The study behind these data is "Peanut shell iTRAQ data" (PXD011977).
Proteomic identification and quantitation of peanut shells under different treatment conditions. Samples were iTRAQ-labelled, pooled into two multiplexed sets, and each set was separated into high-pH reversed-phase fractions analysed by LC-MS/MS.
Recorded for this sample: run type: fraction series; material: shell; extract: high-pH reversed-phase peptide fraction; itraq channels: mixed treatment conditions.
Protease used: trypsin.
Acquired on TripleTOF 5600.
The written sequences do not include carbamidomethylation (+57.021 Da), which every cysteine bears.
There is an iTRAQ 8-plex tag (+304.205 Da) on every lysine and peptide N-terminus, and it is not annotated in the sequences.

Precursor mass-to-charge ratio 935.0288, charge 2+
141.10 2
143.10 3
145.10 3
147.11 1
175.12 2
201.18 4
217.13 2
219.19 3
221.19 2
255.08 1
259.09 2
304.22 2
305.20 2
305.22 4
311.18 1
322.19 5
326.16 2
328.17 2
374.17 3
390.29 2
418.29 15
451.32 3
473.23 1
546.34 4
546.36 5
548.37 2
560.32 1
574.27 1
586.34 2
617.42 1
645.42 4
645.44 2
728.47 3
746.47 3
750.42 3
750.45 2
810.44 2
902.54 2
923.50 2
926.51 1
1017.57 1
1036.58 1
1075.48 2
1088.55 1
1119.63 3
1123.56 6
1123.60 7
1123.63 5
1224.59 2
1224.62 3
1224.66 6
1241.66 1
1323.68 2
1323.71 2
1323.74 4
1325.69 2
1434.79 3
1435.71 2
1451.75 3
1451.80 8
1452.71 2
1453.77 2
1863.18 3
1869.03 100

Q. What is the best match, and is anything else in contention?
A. IQVTPFEVLSEFR
How sure: secure
Other contenders: none

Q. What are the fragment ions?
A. 175.12 y1, 322.19 y2, 374.17 int PFE, 418.29 b1, 546.36 b2, 617.42 a3, 645.42 b3, 728.47 b4-H2O, 746.47 b4, 750.42 y6, 926.51 parent-NH3 2+, 1119.63 b7, 1123.56 y9, 1224.62 y10, 1323.71 y11, 1451.75 y12, 1869.03 parent

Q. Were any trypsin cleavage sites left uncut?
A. None present.

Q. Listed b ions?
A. b1, b2, b3, b4 and b7.

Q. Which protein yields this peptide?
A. PWWP domain-containing protein (Ahy_A05g023441, A0A445D3X3), residues 634 to 646 (shared; other genes: 1).